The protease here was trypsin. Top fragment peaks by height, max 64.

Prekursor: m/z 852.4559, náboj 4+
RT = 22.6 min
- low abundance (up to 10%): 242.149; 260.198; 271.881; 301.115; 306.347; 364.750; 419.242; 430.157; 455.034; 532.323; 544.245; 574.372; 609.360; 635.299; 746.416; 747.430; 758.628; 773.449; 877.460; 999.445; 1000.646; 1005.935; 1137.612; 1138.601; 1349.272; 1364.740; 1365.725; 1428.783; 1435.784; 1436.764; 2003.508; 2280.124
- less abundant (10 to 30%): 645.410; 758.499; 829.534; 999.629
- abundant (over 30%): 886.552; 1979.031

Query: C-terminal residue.
K (lysine).

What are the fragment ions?
260.198: y2 +LK
609.360: y5 +YSV
746.416: y6 +H
877.460: y7 +M
1137.612: y9 +FL
1364.740: y11 +NL
1435.784: y12 +A
1979.031: y18
2280.124: y21 +GDE
419.242: b4
532.323: b5 +L
645.410: b6 +L
758.499: b7 +L
829.534: b8 +A
886.552: b9 +G
999.629: b10 +I
1428.783: b14
242.149: internal-IQ
301.115: internal-QGD
430.157: internal-QGDE
574.372: internal-PHLLL

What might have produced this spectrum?
APHLLLLAGIQGDEPGGFNAANLFLMHYSVLK (confident)

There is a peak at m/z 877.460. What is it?
The ion y7 gives the peak at m/z 877.460; it corresponds to the last 7 residues (MHYSVLK), charge 1+.

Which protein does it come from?
Purine-nucleoside phosphorylase (BIZ48_01240, A0A1Q9JBG2, Helicobacter pylori), residues 36 to 67; it is shared, with other genes numbering 5.

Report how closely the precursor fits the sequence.
Calculated m/z 852.4550 implies an error of +1.1 ppm.